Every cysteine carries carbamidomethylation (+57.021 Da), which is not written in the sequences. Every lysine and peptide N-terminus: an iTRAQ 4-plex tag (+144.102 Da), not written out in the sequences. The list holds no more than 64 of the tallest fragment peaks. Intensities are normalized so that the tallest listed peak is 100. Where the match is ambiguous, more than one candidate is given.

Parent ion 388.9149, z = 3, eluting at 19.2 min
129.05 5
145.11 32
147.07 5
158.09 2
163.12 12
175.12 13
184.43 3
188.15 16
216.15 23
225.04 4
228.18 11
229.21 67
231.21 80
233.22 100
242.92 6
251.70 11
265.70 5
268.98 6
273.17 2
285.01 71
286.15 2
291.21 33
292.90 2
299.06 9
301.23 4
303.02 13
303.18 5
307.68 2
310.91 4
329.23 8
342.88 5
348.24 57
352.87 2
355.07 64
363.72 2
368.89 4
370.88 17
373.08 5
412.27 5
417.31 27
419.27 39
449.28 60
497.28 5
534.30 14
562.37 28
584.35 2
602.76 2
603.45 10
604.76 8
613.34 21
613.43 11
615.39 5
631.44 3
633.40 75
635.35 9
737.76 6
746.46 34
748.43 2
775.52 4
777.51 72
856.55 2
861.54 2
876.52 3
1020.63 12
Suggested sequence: KLTDAGK
Conf.: tentative, 50%
Competing matches: KITDAGK - tentative, 50%
Explained peaks under the best match: 291.21 [y1 +K] | 348.24 [y2 +G] | 419.27 [y3 +A] | 534.30 [y4 +D] | 635.35 [y5 +T] | 748.43 [y6 +L] | 265.70 [b2 2+ +KL] | 631.44 [b3 +T] | 746.46 [b4 +D] | 613.43 [b3-H2O] | 603.45 [a3] | 145.11 [whole tag]

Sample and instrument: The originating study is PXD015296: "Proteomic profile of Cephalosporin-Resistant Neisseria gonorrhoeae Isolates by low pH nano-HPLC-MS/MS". Taxonomy: Neisseria gonorrhoeae. The sample: material: cells; medium: GC agar; time: 20 h growth; extract: whole-cell lysate, tryptic peptides; itraq channels: reference strain ATCC 49226 (114) and three cephalosporin-resistant clinical isolates (115, 116, 117). Digest: trypsin. Recorded on Q Exactive.